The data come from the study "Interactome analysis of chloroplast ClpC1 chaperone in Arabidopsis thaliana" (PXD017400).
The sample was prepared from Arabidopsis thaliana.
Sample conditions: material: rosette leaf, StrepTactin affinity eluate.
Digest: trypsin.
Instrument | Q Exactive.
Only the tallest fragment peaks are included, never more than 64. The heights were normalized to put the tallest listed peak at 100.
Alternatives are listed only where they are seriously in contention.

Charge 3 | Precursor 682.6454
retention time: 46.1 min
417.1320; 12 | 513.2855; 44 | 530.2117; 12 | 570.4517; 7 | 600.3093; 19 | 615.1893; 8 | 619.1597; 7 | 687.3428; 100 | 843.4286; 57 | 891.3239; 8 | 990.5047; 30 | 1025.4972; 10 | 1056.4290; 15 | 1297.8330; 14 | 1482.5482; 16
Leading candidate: N[+0.9840]ADDIYSEFFGVSSPSGPR (85%)
Mods: deamidation on N1
Elemental formula: C90H128N22O33
Calculated monoisotopic mass: 2044.9014 Da
Intensity explained: 83%
Bonds covered: 7 of 18
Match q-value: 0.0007
Measured neutral mass: 2044.914 Da
Stretches of unproven order: N1-D4, Y6-F9, G11-V12, P15-R19
Identified fragments:
| m/z | ion |
|---|---|
| 417.1320 | b4 |
| 513.2855 | y5 |
| 530.2117 | b5 |
| 600.3093 | y6 |
| 687.3428 | y7 |
| 843.4286 | y9 |
| 891.3239 | b8-H2O |
| 990.5047 | y10 |
| 1056.4290 | b9 |